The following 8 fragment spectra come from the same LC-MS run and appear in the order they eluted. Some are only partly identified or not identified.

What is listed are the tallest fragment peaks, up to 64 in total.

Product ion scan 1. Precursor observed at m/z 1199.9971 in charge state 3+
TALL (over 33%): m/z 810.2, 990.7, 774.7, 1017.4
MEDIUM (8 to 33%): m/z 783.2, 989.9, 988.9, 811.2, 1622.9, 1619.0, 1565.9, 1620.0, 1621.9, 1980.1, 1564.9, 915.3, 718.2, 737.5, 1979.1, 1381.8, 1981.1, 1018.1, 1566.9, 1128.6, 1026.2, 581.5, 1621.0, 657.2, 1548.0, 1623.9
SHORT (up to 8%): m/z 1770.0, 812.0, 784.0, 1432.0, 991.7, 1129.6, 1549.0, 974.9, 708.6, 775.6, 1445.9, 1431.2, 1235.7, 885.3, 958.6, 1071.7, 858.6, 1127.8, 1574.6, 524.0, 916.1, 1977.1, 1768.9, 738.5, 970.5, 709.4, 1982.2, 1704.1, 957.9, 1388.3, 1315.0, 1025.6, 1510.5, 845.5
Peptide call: [TMTpro]-K[TMTpro]PPDDTTALAPLFGPPLESAFDEQK[TMTpro] as its M+1 isotope [0.99]
Mods: a TMTpro tag on the N-terminus, a TMTpro tag on K1 and a TMTpro tag on K25
Matched intensity: 61%
Species: Homo sapiens
Observed mass: 3596.969 Da (M+1 peak)
Identified fragments:
524.0 → b4^2
581.5 → b5^2
708.6 → y3
718.2 → b8^2
737.5 → b1
738.5 → b1 isotope
774.7 → b9^2
783.2 → y11^2
810.2 → b10^2
858.6 → b11^2
885.3 → y13^2
915.3 → b12^2
970.5 → y5
988.9 → b13^2
989.9 → y15^2
1017.4 → b14^2
1025.6 → y16^2
1128.6 → y7
1129.6 → y7 isotope
1548.0 → b9
1549.0 → b9 isotope
1564.9 → y11
1619.0 → b10
1620.0 → b10 isotope
1621.9 → y12
1622.9 → y12 isotope
1768.9 → y13
1979.1 → y15

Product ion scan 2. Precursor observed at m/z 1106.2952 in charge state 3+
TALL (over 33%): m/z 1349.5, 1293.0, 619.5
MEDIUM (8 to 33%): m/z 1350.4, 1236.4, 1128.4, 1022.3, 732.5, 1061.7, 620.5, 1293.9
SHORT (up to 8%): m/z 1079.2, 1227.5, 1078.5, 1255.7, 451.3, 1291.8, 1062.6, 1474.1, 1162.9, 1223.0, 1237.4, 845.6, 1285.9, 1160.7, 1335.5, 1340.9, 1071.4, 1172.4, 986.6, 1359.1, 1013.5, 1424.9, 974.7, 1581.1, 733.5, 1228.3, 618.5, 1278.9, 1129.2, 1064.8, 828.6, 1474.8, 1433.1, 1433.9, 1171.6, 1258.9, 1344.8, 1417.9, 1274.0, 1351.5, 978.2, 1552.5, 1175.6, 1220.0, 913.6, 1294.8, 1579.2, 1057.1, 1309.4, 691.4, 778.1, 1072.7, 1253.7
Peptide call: [TMTpro]-EQALSTLQLEHTSTQALVSELLPAK[TMTpro] as its M+1 isotope [0.99]
Mods: a TMTpro tag on the N-terminus and a TMTpro tag on K25
Matched intensity: 66%
Species: Homo sapiens
Observed mass: 3315.864 Da (M+1 peak)
Identified fragments:
451.3 → y1
619.5 → y3
620.5 → y3 isotope
732.5 → y4
733.5 → y4 isotope
845.6 → y5
974.7 → y6
986.6 → b15^2
1022.3 → b16^2
1061.7 → y7
1062.6 → y7 isotope
1071.4 → y17^2
1128.4 → b18^2
1160.7 → y8
1171.6 → b19^2
1236.4 → b20^2
1285.9 → y21^2
1293.0 → b21^2
1344.8 → y10
1349.5 → b22^2
1417.9 → b10

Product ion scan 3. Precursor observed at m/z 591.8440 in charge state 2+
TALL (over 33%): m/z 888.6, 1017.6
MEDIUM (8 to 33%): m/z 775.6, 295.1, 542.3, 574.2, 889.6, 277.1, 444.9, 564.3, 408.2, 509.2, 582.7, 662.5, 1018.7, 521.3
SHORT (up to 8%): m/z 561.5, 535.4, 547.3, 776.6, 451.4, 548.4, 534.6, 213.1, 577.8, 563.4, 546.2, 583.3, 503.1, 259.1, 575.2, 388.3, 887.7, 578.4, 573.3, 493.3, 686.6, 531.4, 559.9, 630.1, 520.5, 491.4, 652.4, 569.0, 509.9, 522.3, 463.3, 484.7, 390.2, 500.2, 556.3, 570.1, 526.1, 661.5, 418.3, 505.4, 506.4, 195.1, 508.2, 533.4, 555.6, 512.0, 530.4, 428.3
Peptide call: [TMTpro]-LLMLIEM[Oxidation] [0.99]
Mods: a TMTpro tag on the N-terminus and oxidation on M7
Precursor mass error: +0.8 ppm
Matched intensity: 55%
Species: Homo sapiens
Observed mass: 1181.673 Da
Identified fragments:
277.1 → y2-H2O
295.1 → y2
408.2 → y3
418.3 → b1
521.3 → y4
522.3 → y4 isotope
531.4 → b2
582.7 → parent-H2O^2
652.4 → y5
662.5 → b3
775.6 → b4
776.6 → b4 isotope
888.6 → b5
889.6 → b5 isotope
1017.6 → b6
1018.7 → b6 isotope

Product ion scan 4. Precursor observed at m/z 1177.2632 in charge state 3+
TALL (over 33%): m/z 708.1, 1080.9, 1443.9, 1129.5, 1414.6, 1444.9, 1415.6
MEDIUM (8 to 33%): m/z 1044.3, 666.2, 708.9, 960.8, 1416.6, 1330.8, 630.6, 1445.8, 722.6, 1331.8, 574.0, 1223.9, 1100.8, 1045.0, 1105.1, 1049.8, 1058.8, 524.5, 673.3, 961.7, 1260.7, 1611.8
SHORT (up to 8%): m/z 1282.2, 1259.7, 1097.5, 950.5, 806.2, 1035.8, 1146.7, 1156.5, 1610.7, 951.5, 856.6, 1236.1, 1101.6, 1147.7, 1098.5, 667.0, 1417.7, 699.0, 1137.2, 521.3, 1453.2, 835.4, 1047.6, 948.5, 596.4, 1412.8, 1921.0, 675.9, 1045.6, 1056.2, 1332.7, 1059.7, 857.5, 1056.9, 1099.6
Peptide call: [TMTpro]-WIDTQVVLALPYDTPVPGYM[Oxidation]N[Deamidated]NTVNTMR [0.85]; else [TMTpro]-WIDTQVVLALPYDTPVPGYM[Oxidation]NN[Deamidated]TVNTMR [0.10]
The fragments leave the site open.
Mods: a TMTpro tag on the N-terminus, oxidation on M20 and deamidation on N21
Precursor mass error: +2.4 ppm
Matched intensity: 68%
Species: Homo sapiens
Observed mass: 3528.768 Da
Identified fragments (first sequence):
521.3 → y4
524.5 → b6^2
574.0 → b7^2
630.6 → b8^2 or y10^2
666.2 → b9^2
708.1 → y12^2
722.6 → b10^2
806.2 → y14^2
835.4 → y7
856.6 → y15^2
948.5 → b5
950.5 → y8
960.8 → b14^2
1044.3 → y18^2
1047.6 → b6
1049.8 → b16-H2O^2
1058.8 → b16^2
1097.5 → y9
1098.5 → y9 isotope
1100.8 → y19^2
1129.5 → b7-NH3
1146.7 → b7
1147.7 → b7 isotope
1259.7 → b8
1260.7 → y10
1330.8 → b9
1331.8 → b9 isotope
1414.6 → y12
1415.6 → y12 isotope
1443.9 → b10
1444.9 → b10 isotope
1610.7 → y14
1611.8 → y14 isotope

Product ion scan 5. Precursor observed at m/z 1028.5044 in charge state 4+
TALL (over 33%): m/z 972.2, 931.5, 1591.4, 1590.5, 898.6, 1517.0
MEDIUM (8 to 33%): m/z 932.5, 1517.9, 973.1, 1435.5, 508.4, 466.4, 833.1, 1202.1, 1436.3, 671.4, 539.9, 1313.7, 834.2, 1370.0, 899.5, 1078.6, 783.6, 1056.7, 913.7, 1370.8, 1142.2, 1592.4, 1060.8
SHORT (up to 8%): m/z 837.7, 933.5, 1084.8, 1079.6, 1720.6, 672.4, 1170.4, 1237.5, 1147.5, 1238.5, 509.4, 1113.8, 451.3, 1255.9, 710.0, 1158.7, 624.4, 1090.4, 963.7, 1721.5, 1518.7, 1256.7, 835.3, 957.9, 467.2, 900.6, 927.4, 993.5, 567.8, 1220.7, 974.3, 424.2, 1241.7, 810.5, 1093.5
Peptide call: [TMTpro]-RDEDAENLGNFVMFPAN[Deamidated]GNIDLMYFPYYGK[TMTpro] as its M+1 isotope [0.85]
Mods: a TMTpro tag on the N-terminus, deamidation on N17 and a TMTpro tag on K30
Matched intensity: 62%
Species: Homo sapiens
Observed mass: 4109.988 Da (M+1 peak)
Identified fragments:
451.3 → y1
466.4 → y5^2
508.4 → y2
509.4 → y2 isotope
539.9 → y6^2
567.8 → b7^2
624.4 → b8^2
671.4 → y3
672.4 → y3 isotope
710.0 → b10^2
783.6 → b11^2
833.1 → b12^2
898.6 → b13^2
931.5 → y5
932.5 → y5 isotope
972.2 → b14^2
1078.6 → y6
1079.6 → y6 isotope
1084.8 → y16^2
1113.8 → b17^2
1142.2 → b18^2
1241.7 → y7
1370.0 → b22^2
1435.5 → b23^2
1517.0 → b24^2
1590.5 → b25^2
1720.6 → b27^2

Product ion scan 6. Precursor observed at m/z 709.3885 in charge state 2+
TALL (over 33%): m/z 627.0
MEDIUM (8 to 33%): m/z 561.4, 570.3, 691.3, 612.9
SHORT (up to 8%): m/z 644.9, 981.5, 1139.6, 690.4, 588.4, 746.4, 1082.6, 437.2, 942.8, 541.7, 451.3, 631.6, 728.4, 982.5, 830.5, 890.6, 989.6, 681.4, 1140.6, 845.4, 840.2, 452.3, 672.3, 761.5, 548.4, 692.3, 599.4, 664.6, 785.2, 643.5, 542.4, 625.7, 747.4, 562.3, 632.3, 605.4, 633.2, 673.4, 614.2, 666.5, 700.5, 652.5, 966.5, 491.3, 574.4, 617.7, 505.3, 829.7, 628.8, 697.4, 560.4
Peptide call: [TMTpro]-FFEGPVTGIF [0.90]
Mods: a TMTpro tag on the N-terminus
Precursor mass error: +0.7 ppm
Matched intensity: 12%
Species: Homo sapiens
Observed mass: 1416.762 Da
Identified fragments:
437.2 → y4
690.4 → y7
728.4 → b3
981.5 → b6
982.5 → b6 isotope
1082.6 → b7
1139.6 → b8
1140.6 → b8 isotope

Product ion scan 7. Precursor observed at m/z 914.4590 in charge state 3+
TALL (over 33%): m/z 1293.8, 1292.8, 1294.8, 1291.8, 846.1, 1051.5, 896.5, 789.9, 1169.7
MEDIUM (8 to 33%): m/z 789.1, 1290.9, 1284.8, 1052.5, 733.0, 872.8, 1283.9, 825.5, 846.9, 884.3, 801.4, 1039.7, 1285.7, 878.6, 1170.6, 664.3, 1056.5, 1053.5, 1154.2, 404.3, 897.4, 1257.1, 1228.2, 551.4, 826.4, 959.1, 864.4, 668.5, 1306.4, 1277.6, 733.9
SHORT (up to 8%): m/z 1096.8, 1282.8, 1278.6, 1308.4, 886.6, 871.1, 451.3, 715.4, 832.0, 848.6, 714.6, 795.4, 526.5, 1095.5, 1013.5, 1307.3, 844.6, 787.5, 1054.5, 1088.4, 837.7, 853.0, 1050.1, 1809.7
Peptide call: [TMTpro]-VFIMDNC[Carbamidomethyl]EELIPEYLNFIR and a sodium ion in place of a proton (+21.982 Da), position not fixed by the fragments [0.90]
Species: Homo sapiens
Observed mass: 2740.355 Da
Identified fragments:
404.3 → b1
526.5 → y8^2
551.4 → b2
664.3 → b3
668.5 → b8^2
733.0 → b9^2
789.1 → b10^2
795.4 → b4
825.5 → y6
826.4 → y6 isotope
846.1 → b11^2
848.6 → y13^2
896.5 → y14-H2O^2
959.1 → b13^2
1039.7 → y16^2
1051.5 → y8
1052.5 → y8 isotope
1154.2 → b16^2
1169.7 → y18^2
1277.6 → y10
1278.6 → y10 isotope
1283.9 → b18^2
1809.7 → y14

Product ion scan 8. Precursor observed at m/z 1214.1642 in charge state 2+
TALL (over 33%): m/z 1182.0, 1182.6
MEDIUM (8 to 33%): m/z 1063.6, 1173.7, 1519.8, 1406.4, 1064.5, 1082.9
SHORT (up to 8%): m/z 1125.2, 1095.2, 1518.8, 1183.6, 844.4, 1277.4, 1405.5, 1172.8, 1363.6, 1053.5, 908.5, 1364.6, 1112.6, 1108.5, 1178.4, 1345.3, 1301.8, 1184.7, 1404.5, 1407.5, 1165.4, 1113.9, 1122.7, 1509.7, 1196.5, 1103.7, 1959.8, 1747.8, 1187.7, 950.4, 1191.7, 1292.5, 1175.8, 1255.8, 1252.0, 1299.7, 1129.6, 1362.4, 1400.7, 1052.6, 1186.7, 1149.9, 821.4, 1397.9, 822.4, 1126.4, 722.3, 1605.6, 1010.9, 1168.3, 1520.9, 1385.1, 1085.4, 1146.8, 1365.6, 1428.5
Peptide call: [TMTpro]-VEM[Oxidation]LDNLLDIEVAYSLLR as its M+1 isotope [0.80]
Observed mass: 2426.314 Da (M+1 peak)
Identified fragments:
722.3 → y6
821.4 → y7
908.5 → b5
950.4 → y8
1063.6 → y9
1064.5 → y9 isotope
1363.6 → b9
1364.6 → b9 isotope
1518.8 → y13
1605.6 → b11

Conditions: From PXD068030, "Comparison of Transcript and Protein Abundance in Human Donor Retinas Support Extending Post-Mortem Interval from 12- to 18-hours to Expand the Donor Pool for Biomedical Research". Taxon: Homo sapiens. Sample conditions: material: retina (macular punch inferior to fovea); mixed in multiplex: post-mortem interval 12 h and 18 h, 7 donors; fraction: high pH fraction 30% acetonitrile. The digestion used trypsin. Measured on Orbitrap Eclipse (CID). The fragment scans are low resolution (about ±0.5 m/z).